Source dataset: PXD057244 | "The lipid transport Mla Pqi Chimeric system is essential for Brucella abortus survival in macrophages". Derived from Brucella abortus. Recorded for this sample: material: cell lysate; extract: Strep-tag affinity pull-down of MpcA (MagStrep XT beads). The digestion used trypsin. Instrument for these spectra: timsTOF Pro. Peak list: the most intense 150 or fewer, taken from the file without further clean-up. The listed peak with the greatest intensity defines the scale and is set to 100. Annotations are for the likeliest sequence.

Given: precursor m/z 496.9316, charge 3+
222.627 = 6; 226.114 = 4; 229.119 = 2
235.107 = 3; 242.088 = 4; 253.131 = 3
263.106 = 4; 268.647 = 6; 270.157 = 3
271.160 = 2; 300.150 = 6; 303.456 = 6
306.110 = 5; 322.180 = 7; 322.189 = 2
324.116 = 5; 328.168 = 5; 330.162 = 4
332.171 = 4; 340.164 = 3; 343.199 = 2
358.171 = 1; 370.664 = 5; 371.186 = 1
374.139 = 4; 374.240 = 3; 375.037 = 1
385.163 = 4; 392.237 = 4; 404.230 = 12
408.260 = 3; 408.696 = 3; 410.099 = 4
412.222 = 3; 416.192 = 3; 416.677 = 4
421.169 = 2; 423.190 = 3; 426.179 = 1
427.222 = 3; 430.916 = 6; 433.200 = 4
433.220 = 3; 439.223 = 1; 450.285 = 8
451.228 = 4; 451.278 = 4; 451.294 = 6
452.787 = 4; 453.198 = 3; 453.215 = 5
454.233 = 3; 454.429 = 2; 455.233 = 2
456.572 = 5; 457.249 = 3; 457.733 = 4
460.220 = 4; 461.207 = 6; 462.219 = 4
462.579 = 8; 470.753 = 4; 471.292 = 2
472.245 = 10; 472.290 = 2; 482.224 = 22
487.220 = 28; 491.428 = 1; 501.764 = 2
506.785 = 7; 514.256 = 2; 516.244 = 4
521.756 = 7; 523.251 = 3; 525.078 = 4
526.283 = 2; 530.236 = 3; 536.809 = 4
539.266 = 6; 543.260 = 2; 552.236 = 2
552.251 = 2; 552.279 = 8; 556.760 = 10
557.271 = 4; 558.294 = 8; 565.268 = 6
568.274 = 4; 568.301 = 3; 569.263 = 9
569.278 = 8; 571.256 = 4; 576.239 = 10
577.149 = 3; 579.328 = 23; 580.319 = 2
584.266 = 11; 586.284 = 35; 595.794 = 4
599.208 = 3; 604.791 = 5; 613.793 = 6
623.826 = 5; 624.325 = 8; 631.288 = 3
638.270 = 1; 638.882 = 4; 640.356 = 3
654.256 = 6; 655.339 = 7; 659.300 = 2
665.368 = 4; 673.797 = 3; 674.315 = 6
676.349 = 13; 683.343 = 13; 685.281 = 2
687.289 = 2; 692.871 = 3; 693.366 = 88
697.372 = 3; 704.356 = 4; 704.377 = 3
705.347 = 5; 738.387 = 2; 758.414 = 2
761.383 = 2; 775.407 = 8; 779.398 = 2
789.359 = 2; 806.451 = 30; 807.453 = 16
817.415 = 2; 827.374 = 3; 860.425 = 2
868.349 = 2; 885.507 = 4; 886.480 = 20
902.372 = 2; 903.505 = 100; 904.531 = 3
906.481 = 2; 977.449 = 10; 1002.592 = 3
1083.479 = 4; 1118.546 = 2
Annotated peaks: {"229.119": "int EV", "235.107": "b4-18^2", "340.164": "b3-18", "358.171": "b3", "433.220": "int EFR", "450.285": "y3", "454.233": "int PINE", "472.245": "int KDEV", "487.220": "b4", "558.294": "a5", "568.274": "b5-18", "569.263": "b5-17", "579.328": "y4", "586.284": "b5", "623.826": "y10^2", "655.339": "a6", "676.349": "y5-17", "683.343": "b6", "693.366": "y5", "779.398": "b7-17", "806.451": "y6", "807.453": "y6 isotope", "885.507": "y7-18", "886.480": "y7-17", "903.505": "y7", "1002.592": "y8"}
Candidates:
* NKDEVPINEFRK - near certain, 99%
Molecular formula: C65H105N19O21; Source protein: Isoleucine--tRNA ligase (ileS, P0C123); Residues: 121-132; Taxon: Brucella abortus; Observed mass: 1487.773 Da